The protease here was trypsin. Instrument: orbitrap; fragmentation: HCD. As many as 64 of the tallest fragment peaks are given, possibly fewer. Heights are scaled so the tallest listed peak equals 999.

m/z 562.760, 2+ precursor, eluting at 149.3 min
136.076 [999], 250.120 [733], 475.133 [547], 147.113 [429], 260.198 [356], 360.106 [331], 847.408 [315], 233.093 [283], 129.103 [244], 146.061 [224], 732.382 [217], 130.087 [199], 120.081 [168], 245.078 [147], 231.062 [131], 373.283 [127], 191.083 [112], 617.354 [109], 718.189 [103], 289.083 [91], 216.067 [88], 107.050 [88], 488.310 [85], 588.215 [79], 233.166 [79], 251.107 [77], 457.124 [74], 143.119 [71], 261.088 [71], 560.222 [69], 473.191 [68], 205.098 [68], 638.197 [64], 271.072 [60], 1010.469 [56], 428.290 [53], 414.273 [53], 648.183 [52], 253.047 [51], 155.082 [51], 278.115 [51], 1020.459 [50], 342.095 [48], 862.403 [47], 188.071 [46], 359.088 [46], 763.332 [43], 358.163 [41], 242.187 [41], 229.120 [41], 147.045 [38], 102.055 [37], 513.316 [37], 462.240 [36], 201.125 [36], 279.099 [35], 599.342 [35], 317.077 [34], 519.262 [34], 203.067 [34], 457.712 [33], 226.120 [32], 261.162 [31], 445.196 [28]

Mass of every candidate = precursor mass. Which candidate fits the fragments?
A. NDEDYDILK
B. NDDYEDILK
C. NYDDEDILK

C, i.e. NYDDEDILK.

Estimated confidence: 0.99
What each peak is:
102.055	imm(E)
129.103	y_1-H2O
130.087	y_1-NH3
136.076	imm(Y)
147.113	y_1
201.125	internal DI-CO
203.067	internal DD-CO
229.120	internal DI
231.062	internal DD
242.187	y_2-H2O
245.078	internal DE
250.120	a_2
260.198	y_2
261.088	b_2-NH3
278.115	b_2
279.099	internal YD
342.095	internal DDE-H2O
358.163	internal EDI
360.106	internal DDE
373.283	y_3
473.191	internal DEDI
475.133	internal DDED
488.310	y_4
599.342	y_5-H2O
617.354	y_5
732.382	y_6
847.408	y_7
1010.469	y_8